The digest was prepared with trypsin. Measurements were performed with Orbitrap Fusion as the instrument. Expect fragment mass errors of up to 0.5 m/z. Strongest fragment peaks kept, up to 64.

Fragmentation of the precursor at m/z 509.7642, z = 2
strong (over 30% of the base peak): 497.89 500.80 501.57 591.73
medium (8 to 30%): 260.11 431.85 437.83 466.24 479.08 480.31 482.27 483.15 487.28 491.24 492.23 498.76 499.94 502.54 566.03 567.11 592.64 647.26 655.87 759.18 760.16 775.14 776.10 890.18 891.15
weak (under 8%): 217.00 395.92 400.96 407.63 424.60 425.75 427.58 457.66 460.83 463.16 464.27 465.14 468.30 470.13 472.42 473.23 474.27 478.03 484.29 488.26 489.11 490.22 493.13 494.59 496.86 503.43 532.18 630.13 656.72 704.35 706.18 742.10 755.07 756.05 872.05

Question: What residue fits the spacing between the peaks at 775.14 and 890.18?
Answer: Spacing 115.04 -> aspartate (D), residue mass 115.03.

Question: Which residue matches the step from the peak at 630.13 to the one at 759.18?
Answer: The gap comes to 129.05. The residue that fits is glutamate (E), residue mass 129.04.

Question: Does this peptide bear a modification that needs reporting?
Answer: No.

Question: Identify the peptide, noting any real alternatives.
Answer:
1. KDAWEEIK (99%)

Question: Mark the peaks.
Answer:
  500.80 precursor-H2O 2+
  890.18 y7
  759.18 b6
  891.15 y7 isotope
  260.11 y2
  483.15 b4-H2O
  760.16 b6 isotope
  775.14 y6
  742.10 b6-NH3
  630.13 b5
  484.29 b4-H2O isotope
  704.35 y5

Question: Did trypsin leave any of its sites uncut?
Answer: Missed cleavage count: 1; located after K1.

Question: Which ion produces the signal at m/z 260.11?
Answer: mz=260.11; ion=y2; description=the last 2 residues (IK), charge 1+

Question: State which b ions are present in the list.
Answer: b5 and b6.